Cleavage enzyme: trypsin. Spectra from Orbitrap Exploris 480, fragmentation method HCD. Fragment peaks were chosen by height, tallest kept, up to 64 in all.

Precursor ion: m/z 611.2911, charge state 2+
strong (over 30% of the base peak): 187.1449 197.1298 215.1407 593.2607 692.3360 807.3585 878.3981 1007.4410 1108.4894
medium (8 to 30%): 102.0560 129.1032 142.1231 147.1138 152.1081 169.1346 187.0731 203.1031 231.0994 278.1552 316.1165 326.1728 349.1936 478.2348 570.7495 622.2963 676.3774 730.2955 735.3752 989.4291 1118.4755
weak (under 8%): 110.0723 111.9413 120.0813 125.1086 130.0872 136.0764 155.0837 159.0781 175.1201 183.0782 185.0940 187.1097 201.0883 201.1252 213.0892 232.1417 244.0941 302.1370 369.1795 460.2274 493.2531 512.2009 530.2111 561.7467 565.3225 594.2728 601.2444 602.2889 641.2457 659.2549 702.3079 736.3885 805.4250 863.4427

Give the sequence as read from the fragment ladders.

In neutral form, the 2+ precursor at m/z 611.2911 has a mass of 1220.568 Da.

Starting from water plus a proton (19.018), the y series reads from the C-terminus:
y1 147.1138: +128.0960 = K
y2 278.1552: +131.0414 = M
y3 349.1936: +71.0384 = A
y4 478.2348: +129.0412 = E
y5 593.2607: +115.0259 = D
y6 692.3360: +99.0753 = V
y7 807.3585: +115.0225 = D
y8 878.3981: +71.0396 = A
y9 1007.4410: +129.0429 = E
y10 1108.4894: +101.0484 = T
From: last y ion; to: whole peptide (MH+); difference: 113.09 = L/I

This spectrum was matched to LTEADVDEAMK, which has a computed mass of 1220.559 Da. Caveat: nothing in these steps tells L from I.

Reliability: near certain
Assignments: 102.0560: imm. E | 129.1032: y1-H2O | 130.0872: y1-NH3 | 147.1138: y1 | 159.0781: AD-CO internal | 183.0782: EA-H2O internal | 187.0731: AD internal | 187.1449: a2 | 197.1298: b2-H2O | 201.0883: EA internal | 203.1031: TE-CO internal | 213.0892: TE-H2O internal | 215.1407: b2 | 231.0994: TE internal | 278.1552: y2 | 302.1370: TEA internal | 316.1165: EAD internal | 326.1728: b3-H2O | 349.1936: y3 | 460.2274: y4-H2O | 478.2348: y4 | 593.2607: y5 | 602.2889: precursor-H2O++ | 692.3360: y6 | 807.3585: y7 | 878.3981: y8 | 989.4291: y9-H2O | 1007.4410: y9 | 1108.4894: y10